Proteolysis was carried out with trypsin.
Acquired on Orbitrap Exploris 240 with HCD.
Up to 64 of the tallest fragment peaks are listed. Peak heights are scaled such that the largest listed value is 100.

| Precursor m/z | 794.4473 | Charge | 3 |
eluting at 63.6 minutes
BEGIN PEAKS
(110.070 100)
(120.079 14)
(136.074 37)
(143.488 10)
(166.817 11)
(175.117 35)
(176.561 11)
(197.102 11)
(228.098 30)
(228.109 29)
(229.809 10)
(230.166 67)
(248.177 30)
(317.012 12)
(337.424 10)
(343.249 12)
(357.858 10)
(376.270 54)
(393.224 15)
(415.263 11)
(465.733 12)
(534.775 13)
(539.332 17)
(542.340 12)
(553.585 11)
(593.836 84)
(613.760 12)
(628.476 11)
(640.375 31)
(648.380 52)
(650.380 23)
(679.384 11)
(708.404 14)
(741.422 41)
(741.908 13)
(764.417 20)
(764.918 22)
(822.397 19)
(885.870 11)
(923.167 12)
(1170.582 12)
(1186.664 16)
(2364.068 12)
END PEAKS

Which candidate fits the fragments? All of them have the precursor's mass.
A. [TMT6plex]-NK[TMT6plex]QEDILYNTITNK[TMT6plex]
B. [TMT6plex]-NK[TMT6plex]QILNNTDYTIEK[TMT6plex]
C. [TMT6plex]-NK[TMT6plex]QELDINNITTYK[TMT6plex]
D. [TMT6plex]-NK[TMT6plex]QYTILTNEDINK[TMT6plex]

Option C: [TMT6plex]-NK[TMT6plex]QELDINNITTYK[TMT6plex]. Series b and y, matched ions: 5 for A, 2 for B, 9 for C and 2 for D.

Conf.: 99%
Explained peaks: 136.074 (imm(Y)); 230.166 (cleaved tag); 376.270 (y(1)); 415.263 (b(3)++); 539.332 (y(2)); 593.836 (b(6)++); 640.375 (y(3)); 650.380 (b(7)++); 741.422 (y(4)); 764.417 (b(9)++); 764.918 (b(9)++ 13C); 1186.664 (b(6))